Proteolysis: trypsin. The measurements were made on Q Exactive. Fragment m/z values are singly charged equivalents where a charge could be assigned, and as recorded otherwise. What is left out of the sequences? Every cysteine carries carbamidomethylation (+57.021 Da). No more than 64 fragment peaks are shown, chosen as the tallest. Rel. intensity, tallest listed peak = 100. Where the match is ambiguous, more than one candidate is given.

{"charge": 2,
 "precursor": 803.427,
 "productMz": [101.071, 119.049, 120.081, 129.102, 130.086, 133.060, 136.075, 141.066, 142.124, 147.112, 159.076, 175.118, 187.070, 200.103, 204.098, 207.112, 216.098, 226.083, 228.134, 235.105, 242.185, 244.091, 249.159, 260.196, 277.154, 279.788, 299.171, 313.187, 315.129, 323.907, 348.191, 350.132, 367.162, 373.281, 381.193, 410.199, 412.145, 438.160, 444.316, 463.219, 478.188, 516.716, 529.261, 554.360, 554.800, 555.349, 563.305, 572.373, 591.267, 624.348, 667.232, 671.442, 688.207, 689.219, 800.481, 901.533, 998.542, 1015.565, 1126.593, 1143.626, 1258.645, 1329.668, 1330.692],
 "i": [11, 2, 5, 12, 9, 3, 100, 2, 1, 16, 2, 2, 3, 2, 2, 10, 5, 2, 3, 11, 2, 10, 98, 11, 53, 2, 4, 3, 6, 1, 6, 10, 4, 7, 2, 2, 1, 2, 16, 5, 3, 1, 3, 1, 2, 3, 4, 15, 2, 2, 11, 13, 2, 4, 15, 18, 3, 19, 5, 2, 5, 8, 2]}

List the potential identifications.
#1 IYADQNTEVQALLK - 99%

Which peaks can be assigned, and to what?
y(1) = 147.11, y(2) = 260.20, y(3) = 373.28, y(4) = 444.32, y(5) = 572.37, y(6) = 671.44, y(7) = 800.48, y(8) = 901.53, y(9) = 1015.57, y(10) = 1143.63, y(11) = 1258.65, b(2) = 277.15, b(3) = 348.19, b(4) = 463.22, b(5) = 591.27, y(1)-H2O = 129.10, y(1)-NH3 = 130.09, y(2)-H2O = 242.19, y(5)-NH3 = 555.35, y(9)-NH3 = 998.54, y(10)-NH3 = 1126.59, a(2) = 249.16, int(AD-CO) = 159.08, int(AD) = 187.07, int(QA) = 200.10, int(YA-CO) = 207.11, int(NT) = 216.10, int(VQ) = 228.13, int(YA) = 235.11, int(DQ) = 244.09, int(VQA) = 299.17, int(QAL) = 313.19, int(ADQ) = 315.13, int(YAD) = 350.13, int(YADQ) = 478.19, Q immonium = 101.07, Y immonium = 136.08